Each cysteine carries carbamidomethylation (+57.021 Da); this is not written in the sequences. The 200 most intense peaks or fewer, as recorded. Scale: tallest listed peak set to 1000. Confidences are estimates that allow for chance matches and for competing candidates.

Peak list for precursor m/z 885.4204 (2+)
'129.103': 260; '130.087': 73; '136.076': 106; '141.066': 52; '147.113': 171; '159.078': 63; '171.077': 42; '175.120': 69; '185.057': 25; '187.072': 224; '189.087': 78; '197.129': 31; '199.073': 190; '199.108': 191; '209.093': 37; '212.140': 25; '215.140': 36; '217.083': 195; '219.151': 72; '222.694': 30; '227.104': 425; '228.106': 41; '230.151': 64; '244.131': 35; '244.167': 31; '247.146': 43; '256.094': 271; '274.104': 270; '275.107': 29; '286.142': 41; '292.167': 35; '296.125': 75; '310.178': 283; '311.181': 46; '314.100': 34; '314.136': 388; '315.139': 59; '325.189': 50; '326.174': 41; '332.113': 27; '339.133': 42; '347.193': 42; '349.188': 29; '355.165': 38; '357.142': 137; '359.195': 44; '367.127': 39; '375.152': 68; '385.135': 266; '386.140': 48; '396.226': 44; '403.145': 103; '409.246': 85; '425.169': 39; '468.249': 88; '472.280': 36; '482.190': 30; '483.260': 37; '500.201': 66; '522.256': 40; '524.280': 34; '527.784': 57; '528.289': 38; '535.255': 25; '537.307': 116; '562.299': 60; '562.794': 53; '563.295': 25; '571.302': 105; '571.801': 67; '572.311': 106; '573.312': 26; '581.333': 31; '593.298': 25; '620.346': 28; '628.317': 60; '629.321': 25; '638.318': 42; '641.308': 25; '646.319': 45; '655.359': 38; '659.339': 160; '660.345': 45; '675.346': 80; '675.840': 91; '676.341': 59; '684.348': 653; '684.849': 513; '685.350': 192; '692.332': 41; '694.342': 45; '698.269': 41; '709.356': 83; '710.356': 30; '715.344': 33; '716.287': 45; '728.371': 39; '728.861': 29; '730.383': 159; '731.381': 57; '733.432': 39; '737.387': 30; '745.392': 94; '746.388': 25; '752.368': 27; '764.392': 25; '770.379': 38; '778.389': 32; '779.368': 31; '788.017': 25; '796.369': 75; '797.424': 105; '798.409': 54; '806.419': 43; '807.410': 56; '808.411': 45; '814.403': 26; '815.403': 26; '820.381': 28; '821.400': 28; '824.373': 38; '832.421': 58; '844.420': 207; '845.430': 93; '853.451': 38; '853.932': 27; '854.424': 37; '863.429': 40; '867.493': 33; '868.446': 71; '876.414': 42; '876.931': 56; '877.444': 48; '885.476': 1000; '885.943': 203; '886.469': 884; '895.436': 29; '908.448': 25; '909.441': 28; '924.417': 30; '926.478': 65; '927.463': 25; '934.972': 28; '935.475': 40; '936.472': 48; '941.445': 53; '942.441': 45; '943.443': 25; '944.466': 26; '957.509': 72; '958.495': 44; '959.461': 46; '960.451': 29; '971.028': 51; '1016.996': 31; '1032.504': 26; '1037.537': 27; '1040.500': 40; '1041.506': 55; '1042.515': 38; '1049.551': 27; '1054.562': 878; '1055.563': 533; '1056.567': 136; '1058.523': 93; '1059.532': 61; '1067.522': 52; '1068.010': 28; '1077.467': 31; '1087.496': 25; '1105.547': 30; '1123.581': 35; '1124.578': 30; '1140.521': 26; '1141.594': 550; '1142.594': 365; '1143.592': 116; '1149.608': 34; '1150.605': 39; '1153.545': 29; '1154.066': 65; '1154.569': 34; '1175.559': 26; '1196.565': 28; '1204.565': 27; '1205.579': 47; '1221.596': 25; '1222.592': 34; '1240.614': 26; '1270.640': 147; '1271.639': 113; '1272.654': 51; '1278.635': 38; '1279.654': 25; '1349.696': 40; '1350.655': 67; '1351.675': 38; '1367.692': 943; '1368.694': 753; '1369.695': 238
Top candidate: ADSEPESPLNASYVYK [very strong, 99%]
Theoretical neutral mass: 1768.8156 Da | Intensity explained: 63% | Cleavages seen: 14 of 15 | From protein: Probable ATP-dependent RNA helicase DDX59 (DDX59, Q5T1V6) | Position in protein: 154-169 | Order taken from the database: A1-D2
Explained peaks: 147.113 y1, 310.178 y2, 409.246 y3, 572.311 y4, 659.339 y5, 730.383 y6, 844.420 y7, 957.509 y8, 1054.562 y9, 527.784 y9++, 1141.594 y10, 571.302 y10++, 1270.640 y11, 1367.692 y12, 684.348 y12++, 187.072 b2, 274.104 b3, 403.145 b4, 500.201 b5, 129.103 y1-H2O, 130.087 y1-NH3, 292.167 y2-H2O, 1037.537 y9-NH3, 1123.581 y10-H2O, 562.299 y10-H2O++, 1350.655 y12-NH3, 675.346 y12-H2O++, 675.840 y12-NH3++, 256.094 b3-H2O, 385.135 b4-H2O, 482.190 b5-H2O, 698.269 b7-H2O, 159.078 a2, 375.152 a4, 876.414 precursor-H2O++, 189.087 int SE-CO, 199.073 int SE-H2O, 199.108 int EP-CO, 209.093 int EP-H2O, 217.083 int SE, 227.104 int EP, 296.125 int SEP-H2O, 314.100 int DSE-H2O, 314.136 int SEP, 325.189 int PLN, 332.113 int DSE, 396.226 int PLNA, 483.260 int PLNAS, 638.318 int PESPLN, 646.319 int PLNASY, 136.076 immonium Y, 228.106 int EP 13C, 275.107 b3 13C, 311.181 y2 13C, 315.139 int SEP 13C, 386.140 b4-H2O 13C, 528.289 y9++ 13C, 571.801 y10++ 13C, 573.312 y4 13C, 660.345 y5 13C, 676.341 y12-NH3++ 13C, 684.849 y12++ 13C, 685.350 y12++ 13C2, 731.381 y6 13C, 845.430 y7 13C, 1055.563 y9 13C, 1056.567 y9 13C2, 1124.578 y10-H2O 13C, 1142.594 y10 13C, 1143.592 y10 13C2, 1271.639 y11 13C, 1272.654 y11 13C2, 1368.694 y12 13C, 1369.695 y12 13C2

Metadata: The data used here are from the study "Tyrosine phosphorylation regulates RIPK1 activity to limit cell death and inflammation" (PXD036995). Organism(s): Homo sapiens. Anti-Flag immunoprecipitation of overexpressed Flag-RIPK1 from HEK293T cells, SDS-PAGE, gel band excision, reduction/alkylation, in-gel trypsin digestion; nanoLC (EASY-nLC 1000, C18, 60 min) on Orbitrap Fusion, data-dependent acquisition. Enzyme: trypsin. Spectra were recorded on Orbitrap Fusion using HCD fragmentation.